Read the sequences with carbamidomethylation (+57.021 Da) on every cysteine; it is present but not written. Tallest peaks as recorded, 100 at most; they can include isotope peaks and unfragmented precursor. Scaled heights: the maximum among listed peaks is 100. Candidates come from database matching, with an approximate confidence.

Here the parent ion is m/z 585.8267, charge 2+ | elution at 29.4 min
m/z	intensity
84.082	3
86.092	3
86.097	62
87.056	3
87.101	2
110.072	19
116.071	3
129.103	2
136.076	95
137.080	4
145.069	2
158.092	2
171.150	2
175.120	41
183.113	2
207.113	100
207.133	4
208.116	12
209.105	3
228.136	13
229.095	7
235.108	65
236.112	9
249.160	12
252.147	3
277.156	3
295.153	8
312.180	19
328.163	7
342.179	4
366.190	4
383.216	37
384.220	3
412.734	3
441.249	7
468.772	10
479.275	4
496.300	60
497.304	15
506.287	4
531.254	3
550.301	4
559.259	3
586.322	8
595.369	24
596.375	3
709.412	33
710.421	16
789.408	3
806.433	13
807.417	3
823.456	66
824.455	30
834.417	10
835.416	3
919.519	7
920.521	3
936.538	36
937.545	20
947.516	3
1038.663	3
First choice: AYLNNVLAHR [confident]
PTMs: none; Elemental formula: C52H83N17O14; Calculated mass: 1169.6305 Da; Precursor error: +7.1 ppm; Matched intensity: 93%; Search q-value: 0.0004; Protein: Large ribosomal subunit protein uL22 (rpl17, Q54NG2); Residues: 48-57; Protein's organism: Dictyostelium discoideum; Measured neutral mass: 1169.639 Da
Interpreted peaks: y1 (175.120), y2 (312.180), y3 (383.216), y4 (496.300), y5 (595.369), y6 (709.412), y7 (823.456), y8 (936.538), y8^2 (468.772), y9^2 (550.301), b2 (235.108), y1-NH3 (158.092), y2-NH3 (295.153), y3-NH3 (366.190), y4-NH3 (479.275), y7-NH3 (806.433), y8-NH3 (919.519), a2 (207.113), internal AH (209.105), internal LN (228.136), internal NN (229.095), internal YL-CO (249.160), internal YL (277.156), internal NNV (328.163), internal LNN (342.179), internal LNNV (441.249), Imm-L/I (86.097), Imm-N (87.056), Imm-H (110.072), Imm-Y (136.076), Imm-L/I M+1 (87.101), Imm-Y M+1 (137.080), a2 M+1 (208.116), b2 M+1 (236.112), y3 M+1 (384.220), y4 M+1 (497.304), y5 M+1 (596.375), y6 M+1 (710.421), y7 M+1 (824.455), y8-NH3 M+1 (920.521), y8 M+1 (937.545)

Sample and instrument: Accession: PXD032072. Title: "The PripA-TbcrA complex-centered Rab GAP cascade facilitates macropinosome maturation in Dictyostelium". In terms of species, the sample is from Dictyostelium discoideum. Digestion: trypsin. Instrument: Q Exactive, HCD.